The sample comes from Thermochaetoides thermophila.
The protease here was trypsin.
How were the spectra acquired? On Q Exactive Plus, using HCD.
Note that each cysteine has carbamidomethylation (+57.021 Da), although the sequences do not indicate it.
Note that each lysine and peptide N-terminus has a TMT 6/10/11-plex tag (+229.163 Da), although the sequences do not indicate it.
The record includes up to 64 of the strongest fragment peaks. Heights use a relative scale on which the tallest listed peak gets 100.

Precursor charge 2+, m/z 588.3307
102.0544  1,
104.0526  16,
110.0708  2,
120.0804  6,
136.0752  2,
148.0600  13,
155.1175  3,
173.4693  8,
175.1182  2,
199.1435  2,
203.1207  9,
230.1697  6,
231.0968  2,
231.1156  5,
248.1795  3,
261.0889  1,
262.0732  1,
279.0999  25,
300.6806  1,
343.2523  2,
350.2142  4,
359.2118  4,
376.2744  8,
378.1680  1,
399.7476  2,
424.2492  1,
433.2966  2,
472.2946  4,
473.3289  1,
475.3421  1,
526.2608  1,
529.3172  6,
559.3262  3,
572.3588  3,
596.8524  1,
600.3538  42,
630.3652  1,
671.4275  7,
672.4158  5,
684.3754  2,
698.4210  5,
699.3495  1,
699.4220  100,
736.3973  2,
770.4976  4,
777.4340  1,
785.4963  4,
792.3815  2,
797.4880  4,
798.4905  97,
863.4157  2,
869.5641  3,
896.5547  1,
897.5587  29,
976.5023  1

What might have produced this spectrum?
ELGAVVVME, 0.99

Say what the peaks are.
699.4220 b5, 798.4905 b6, 600.3538 b4, 897.5587 b7, 279.0999 y2, 104.0526 Imm-M, 148.0600 y1, 203.1207 int VM-28, 671.4275 a5, 529.3172 b3, 230.1697 tag ion, 231.1156 int VM, 472.2946 b2, 770.4976 a6, 359.2118 b1, 572.3588 a4, 869.5641 a7, 199.1435 int VV, 102.0544 Imm-E, 261.0889 y2-18, 378.1680 y3

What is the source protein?
Uncharacterized protein (CTHT_0069760, G0SHE7, Chaetomium thermophilum), residues 180 to 188.

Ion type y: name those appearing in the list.
y1, y2 and y3.